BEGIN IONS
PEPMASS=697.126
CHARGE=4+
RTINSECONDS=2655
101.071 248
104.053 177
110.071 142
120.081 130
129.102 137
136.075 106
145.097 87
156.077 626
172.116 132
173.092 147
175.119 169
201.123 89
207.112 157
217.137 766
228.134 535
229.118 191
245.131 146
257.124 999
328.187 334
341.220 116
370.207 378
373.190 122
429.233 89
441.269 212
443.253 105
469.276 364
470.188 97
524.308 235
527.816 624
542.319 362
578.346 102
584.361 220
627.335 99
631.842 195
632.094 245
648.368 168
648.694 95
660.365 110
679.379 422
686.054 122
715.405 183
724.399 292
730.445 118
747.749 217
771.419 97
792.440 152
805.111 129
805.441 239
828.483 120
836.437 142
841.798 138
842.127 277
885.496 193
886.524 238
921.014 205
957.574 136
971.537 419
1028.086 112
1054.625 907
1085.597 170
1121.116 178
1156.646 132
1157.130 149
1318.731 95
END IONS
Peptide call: MLQTAADITASVHKFETILHQFKR, probability 99%
PTMs: none; Cleavages seen: 15 of 23; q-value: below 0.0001; From protein: Transcriptional regulator, MarR family (Amuc_2028, B2UP67); Location: 1-24; Taxon: Akkermansia muciniphila; Neutral mass: 2784.475 Da; Order not fixed by the main ion series: M1-L2, S11-V12, H13-K14, F15-I18, Q21-K23
Marked peaks:
* 101.071 = Q immonium
* 104.053 = M immonium
* 110.071 = H immonium
* 120.081 = F immonium
* 175.119 = y1
* 217.137 = a2
* 245.131 = b2
* 373.190 = b3
* 578.346 = y4
* 715.405 = y5
* 747.749 = y19 3+
* 771.419 = y20 3+
* 792.440 = y12 2+
* 805.111 = y21 3+
* 805.441 = y21 3+ iso1
* 828.483 = y6
* 885.496 = y14 2+
* 921.014 = y15 2+
* 971.537 = y16 2+
* 1028.086 = y17 2+
* 1085.597 = y18 2+
* 1121.116 = y19 2+
* 1156.646 = y20 2+
* 1318.731 = y10
Likely interfering peptide: LNLPAGVDITIRI/2 at m/z 697.92, with b2 228.134, b3 341.220, y6 730.445, y9 957.574, y10 1054.625

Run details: Derived from Akkermansia muciniphila ATCC BAA-835. The sample: strain: MucT (ATCC BAA-835); material: cells; medium: basal medium; treatment: vehicle control; time: 21 h. The digestion used trypsin. Fragmentation: HCD; instrument: Orbitrap Exploris 480.